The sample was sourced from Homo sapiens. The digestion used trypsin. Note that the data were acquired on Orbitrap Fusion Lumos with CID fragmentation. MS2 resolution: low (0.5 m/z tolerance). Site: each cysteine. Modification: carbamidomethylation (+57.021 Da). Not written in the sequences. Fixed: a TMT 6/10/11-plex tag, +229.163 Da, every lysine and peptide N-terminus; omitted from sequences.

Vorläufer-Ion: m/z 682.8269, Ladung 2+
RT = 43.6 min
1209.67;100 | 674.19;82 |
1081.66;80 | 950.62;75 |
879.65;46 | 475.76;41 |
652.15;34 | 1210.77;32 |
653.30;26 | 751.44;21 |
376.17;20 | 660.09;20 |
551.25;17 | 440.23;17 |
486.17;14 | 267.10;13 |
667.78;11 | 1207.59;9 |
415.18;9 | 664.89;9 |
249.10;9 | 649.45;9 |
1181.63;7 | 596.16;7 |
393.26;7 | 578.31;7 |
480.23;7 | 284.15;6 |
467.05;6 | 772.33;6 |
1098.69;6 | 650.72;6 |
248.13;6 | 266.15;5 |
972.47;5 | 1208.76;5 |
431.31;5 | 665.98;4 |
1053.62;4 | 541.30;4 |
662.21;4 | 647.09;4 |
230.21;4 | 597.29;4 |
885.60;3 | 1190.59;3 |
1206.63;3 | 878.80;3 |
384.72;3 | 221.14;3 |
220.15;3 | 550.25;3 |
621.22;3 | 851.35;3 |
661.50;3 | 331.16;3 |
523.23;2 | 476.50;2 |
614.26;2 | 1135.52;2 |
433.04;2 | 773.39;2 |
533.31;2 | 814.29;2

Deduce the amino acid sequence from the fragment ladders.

Precursor m/z 682.8269 at 2+ works out to 1363.639 Da neutral mass.

y series, C-terminal end first, starting from the mass of water plus a proton (19.018):
y2 284.15: +265.13 = perhaps H + Q (order unknown)
y3 415.18: +131.03 = M
y4 486.17: +70.99 = A
y5 614.26: +128.09 = Q
y7 814.29: +200.03 = perhaps A + E, or L/I + S, or T + V (order unknown)
y8 885.60: +71.31 = A
y9 972.47: +86.87 = S
MH+ - last y ion: 392.18 = Y with the terminal +229.16

Reading the b ions from the N-terminus, with a proton (1.007) as the start:
b1 393.26: +392.25 = Y with the terminal +229.16
b2 480.23: +86.97 = S
b3 551.25: +71.02 = A
b5 751.44: +200.19 = perhaps A + E, or L/I + S, or T + V (order unknown)
b6 879.65: +128.21 = Q
b7 950.62: +70.97 = A
b8 1081.66: +131.04 = M
b9 1209.67: +128.01 = Q
MH+ minus water minus the last b ion: 136.97 = H

What the steps support is YSA[200.19]QAMQH; they leave the rest open.

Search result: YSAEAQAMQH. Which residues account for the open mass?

EA weighs 200.080, for the gap of 200.19.
Peptide mass: 1363.639 Da (calculated).

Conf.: 0.99
Ion assignments: 266.15: y2-H2O, 267.10: y2-NH3, 284.15: y2, 393.26: b1, 415.18: y3, 480.23: b2, 486.17: y4, 523.23: a3, 533.31: b3-H2O, 551.25: b3, 614.26: y5, 674.19: p-H2O 2+, 751.44: b5, 814.29: y7, 879.65: b6, 885.60: y8, 950.62: b7, 972.47: y9, 1053.62: a8, 1081.66: b8, 1181.63: a9, 1209.67: b9, 1210.77: b9 iso1